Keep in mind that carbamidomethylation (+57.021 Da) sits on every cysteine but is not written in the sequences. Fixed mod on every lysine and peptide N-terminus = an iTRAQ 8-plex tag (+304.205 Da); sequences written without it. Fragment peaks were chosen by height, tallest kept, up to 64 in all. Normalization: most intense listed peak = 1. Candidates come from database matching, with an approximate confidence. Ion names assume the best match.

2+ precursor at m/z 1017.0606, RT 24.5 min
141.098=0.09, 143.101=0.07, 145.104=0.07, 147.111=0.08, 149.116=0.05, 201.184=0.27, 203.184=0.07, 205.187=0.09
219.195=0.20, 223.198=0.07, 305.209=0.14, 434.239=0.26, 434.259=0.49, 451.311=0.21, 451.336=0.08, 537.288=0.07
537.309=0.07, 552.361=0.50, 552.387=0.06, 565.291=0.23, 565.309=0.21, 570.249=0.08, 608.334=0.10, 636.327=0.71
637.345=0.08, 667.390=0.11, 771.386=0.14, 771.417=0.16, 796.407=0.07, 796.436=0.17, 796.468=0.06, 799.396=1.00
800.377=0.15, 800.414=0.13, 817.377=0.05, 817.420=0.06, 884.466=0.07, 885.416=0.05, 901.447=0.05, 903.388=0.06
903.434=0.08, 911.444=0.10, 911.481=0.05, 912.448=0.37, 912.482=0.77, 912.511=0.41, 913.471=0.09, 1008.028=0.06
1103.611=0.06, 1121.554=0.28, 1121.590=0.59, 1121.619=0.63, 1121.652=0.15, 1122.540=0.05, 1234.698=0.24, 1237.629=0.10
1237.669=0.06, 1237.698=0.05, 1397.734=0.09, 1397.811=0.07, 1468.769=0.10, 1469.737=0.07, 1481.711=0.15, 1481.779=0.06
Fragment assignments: 799.40 (b4+), 912.48 (b5+), 636.33 (b3+), 1121.59 (y7+), 552.36 (y2+), 434.26 (b1+), 1234.70 (y8+), 565.29 (b2+), 451.31 (y1+), 796.44 (y4+), 1481.71 (b10+), 305.21 (tag ion), 800.41 (y11++), 667.39 (y3+), 911.44 (y5+), 1468.77 (y10+), 608.33 (a3+), 1237.63 (b8+), 1397.73 (y9+), 537.31 (a2+), 1008.03 (parent-H2O++)
Interpretation: EMAYIPLDEDTK, confident, 99%
Chemical formula: C76[13C]14H145N19[15N]2O29S | Intensity explained: 53% | Bond coverage: 10 of 11 | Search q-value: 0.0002 | Taxon: Arachis hypogaea | Neutral mass: 2032.107 Da | Stretches of unproven order: P6-L7

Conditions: Derived from Arachis hypogaea. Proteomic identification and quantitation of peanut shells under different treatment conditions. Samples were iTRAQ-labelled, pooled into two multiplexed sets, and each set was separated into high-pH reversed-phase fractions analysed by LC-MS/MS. Proteins were digested with trypsin. Instrument for these spectra: TripleTOF 5600.